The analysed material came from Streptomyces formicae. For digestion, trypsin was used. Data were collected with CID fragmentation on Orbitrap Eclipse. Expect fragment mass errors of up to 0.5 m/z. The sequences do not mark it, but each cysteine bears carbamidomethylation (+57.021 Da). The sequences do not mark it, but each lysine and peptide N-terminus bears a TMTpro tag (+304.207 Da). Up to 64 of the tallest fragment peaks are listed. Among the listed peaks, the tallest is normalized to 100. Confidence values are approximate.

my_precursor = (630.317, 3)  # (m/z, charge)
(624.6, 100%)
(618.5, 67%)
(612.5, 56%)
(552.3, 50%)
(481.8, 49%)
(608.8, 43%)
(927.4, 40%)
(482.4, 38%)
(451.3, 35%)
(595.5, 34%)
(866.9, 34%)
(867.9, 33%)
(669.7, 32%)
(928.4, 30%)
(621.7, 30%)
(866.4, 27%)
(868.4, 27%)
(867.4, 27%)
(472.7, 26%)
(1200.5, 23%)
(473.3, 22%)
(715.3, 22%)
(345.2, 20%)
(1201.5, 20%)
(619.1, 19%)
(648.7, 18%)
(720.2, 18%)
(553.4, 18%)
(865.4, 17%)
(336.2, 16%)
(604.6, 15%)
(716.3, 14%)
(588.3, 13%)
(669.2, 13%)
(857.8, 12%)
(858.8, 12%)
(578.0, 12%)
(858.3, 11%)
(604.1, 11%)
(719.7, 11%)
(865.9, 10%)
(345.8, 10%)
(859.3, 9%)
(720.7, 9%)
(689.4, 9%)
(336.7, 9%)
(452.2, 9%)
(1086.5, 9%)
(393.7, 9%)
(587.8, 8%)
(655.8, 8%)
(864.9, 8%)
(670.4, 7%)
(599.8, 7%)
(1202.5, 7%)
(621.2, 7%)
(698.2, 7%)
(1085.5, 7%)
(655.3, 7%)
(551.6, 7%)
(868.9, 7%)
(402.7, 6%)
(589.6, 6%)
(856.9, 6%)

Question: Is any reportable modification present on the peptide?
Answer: No reportable modification.

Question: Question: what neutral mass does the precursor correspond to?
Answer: 1887.929 Da, where the mass equals 3 times (m/z − 1.00728).

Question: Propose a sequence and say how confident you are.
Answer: CSYPDSADHTK - confident

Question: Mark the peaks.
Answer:
| m/z | ion |
|---|---|
| 624.6 | prec-18^3+ |
| 552.3 | y2 |
| 481.8 | y6^2+ |
| 927.4 | b5 |
| 451.3 | y1 |
| 928.4 | b5 iso1 |
| 472.7 | y6-18^2+ |
| 1200.5 | b8 |
| 715.3 | b3 |
| 345.2 | y3^2+ |
| 1201.5 | b8 iso1 |
| 720.2 | b10^2+ |
| 553.4 | y2 iso1 |
| 588.3 | y8^2+ |
| 669.2 | b9^2+ or y9^2+ |
| 689.4 | y3 |
| 452.2 | y1 iso1 |
| 1085.5 | b7 |
| 402.7 | y4^2+ |

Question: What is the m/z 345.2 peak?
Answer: The peak at m/z 345.2 comes from y3^2+, that is, the last 3 residues (HTK), charge 2+.

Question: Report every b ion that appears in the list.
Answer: b3, b5, b7, b8 and b10.